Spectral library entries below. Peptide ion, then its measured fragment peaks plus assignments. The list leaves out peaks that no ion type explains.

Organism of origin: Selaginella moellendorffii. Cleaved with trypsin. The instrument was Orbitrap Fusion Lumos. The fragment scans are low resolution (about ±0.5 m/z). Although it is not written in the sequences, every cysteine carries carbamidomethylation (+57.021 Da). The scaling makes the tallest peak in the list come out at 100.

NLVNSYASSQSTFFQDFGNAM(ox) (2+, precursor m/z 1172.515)
945.65(100) "y8" / 1092.65(92) "y9" /
1064.67(84) "b10" / 1582.80(66) "y14" /
1381.90(61) "b13-18" / 946.55(59) "y8 13C" /
1495.78(56) "y13" / 1546.92(55) "b14" /
1382.94(54) "b13-18 13C" / 1093.75(51) "y9 13C" /
1280.85(48) "y11" / 798.62(40) "y7" /
1281.84(37) "y11 13C" / 670.47(32) "y6" /
1123.80(30) "a11"
Probability correct: 99%